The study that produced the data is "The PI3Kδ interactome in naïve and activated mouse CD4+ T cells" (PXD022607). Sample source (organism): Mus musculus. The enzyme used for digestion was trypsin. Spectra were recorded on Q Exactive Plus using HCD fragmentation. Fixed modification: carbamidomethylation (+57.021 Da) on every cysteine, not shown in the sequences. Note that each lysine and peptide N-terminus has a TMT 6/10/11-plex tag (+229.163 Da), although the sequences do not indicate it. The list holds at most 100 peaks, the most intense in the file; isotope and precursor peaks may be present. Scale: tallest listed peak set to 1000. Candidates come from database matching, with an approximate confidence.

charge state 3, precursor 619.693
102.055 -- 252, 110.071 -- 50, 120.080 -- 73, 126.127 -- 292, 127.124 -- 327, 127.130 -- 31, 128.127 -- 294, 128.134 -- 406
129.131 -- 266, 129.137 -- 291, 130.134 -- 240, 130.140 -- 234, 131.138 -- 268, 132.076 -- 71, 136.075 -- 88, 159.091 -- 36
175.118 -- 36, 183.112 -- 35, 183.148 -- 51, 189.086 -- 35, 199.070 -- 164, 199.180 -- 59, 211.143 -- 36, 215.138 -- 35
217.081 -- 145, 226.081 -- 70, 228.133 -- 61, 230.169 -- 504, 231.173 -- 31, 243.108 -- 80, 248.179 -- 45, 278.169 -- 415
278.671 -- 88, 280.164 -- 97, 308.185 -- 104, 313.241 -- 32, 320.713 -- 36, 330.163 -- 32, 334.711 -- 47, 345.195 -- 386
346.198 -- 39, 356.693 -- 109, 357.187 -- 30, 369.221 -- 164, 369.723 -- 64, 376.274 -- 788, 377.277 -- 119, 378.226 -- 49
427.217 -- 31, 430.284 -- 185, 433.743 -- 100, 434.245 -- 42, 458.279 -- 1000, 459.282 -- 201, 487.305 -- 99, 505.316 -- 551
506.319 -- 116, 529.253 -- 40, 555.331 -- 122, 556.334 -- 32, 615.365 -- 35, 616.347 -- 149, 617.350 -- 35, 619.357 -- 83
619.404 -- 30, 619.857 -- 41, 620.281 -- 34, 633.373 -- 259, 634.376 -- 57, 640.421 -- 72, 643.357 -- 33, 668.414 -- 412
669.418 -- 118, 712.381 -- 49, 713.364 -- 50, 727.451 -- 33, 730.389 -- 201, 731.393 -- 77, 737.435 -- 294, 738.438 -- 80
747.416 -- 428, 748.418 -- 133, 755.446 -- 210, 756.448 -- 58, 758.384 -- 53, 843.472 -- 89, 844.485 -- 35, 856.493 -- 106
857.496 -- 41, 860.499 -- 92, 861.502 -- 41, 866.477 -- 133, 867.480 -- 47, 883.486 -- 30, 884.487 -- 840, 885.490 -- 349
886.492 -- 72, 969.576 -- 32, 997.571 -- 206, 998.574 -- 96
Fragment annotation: y1 376.274 | y2 505.316 | y3 633.373 | y4 747.416 | y5 860.499 | b1 345.195 | b2 458.279 | b3 555.331 | b4 668.414 | b5 755.446 | b6 884.487 | b7 997.571 | y2-H2O 487.305 | y3-H2O 615.365 | y3-NH3 616.347 | y3-H2O^2+ 308.185 | y4-NH3 730.389 | y5-NH3 843.472 | y9-NH3^2+ 643.357 | b5-H2O 737.435 | b6-H2O 866.477 | a2 430.284 | a4 640.421 | a5 727.451 | a6 856.493 | a7 969.576 | int. IP-CO 183.148 | int. SE-CO 189.086 | int. SE-H2O 199.070 | int. IP 211.143 | int. SE 217.081 | int. LN 228.133 | int. NQ 243.108 | int. ISE 330.163 | int. PISE 427.217 | Imm-E 102.055 | tag ion 230.169 | reporter ion 126.127 | reporter ion 127.124 | reporter ion 127.130 | reporter ion 128.127 | reporter ion 128.134 | reporter ion 129.131 | reporter ion 129.137 | reporter ion 130.134 | reporter ion 130.140 | reporter ion 131.138 | tag ion isotope 231.173 | b1 isotope 346.198 | y1 isotope 377.277 | b2 isotope 459.282 | y2 isotope 506.319 | b3 isotope 556.334 | y3-NH3 isotope 617.350 | y3 isotope 634.376 | b4 isotope 669.418 | y4-NH3 isotope 731.393 | b5-H2O isotope 738.438 | y4 isotope 748.418 | b5 isotope 756.448 | a6 isotope 857.496 | y5 isotope 861.502 | b6-H2O isotope 867.480 | b6 isotope 885.490 | b6 2nd isotope 886.492 | b7 isotope 998.574
Rank 1: DIPISELLNQEK
Confidence in the match: very strong
Molecular formula: C77[13C]8H143N17[15N]2O26; Bond coverage: 11 of 11; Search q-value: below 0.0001; Organism: Mus musculus; Precursor neutral mass: 1856.057 Da